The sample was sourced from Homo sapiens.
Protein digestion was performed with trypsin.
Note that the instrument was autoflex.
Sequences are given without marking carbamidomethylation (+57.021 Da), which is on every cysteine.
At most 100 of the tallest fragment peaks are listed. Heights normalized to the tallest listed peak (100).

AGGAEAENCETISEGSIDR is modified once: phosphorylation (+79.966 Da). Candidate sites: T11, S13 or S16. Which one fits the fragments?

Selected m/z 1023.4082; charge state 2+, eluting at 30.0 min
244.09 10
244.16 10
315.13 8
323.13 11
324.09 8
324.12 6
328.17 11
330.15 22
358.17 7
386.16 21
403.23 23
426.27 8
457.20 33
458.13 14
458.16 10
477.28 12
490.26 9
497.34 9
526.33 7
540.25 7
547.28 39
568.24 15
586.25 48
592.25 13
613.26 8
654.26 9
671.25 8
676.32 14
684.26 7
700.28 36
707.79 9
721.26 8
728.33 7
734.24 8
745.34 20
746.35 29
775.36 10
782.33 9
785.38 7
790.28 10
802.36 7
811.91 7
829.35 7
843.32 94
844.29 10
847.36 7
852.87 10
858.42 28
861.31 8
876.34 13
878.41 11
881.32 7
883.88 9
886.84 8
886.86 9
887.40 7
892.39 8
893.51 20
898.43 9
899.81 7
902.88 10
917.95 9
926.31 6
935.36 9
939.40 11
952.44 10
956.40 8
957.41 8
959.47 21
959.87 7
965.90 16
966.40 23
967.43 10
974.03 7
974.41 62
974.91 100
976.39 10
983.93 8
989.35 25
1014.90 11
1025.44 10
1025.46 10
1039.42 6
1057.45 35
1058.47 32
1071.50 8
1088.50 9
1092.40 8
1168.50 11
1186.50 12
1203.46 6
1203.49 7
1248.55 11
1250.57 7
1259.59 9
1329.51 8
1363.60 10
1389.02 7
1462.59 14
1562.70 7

The site that agrees with y7 at 843.32, y8 at 956.40 and b12 at 1203.49 is S13 and not T11. The site that agrees with y4 at 490.26, y5 at 547.28 and y6 at 676.32 is S13 and not S16. The site is S13, that is, AGGAEAENCETIS[+79.9663]EGSIDR.

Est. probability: 0.99
Fragment assignments: AEN internal = 315.13, a5 = 358.17, b5 = 386.16, y3 = 403.23, b6 = 457.20, y4 = 490.26, y5 = 547.28, b7-H2O = 568.24, b7 = 586.25, y6 = 676.32, b8 = 700.28, y7-H3PO4 = 745.34, y7 = 843.32, y8-H3PO4 = 858.42, y8 = 956.40, y9-H3PO4 = 959.47, parent-H3PO4++ = 974.41, parent-H3PO4++ M+1 = 974.91, b10 = 989.35, parent-NH3++ = 1014.90, y9-H2O = 1039.42, y9 = 1057.45, y10-H3PO4 = 1088.50, y10 = 1186.50, b12 = 1203.49, y11-H3PO4 = 1248.55, y11-NH3 = 1329.51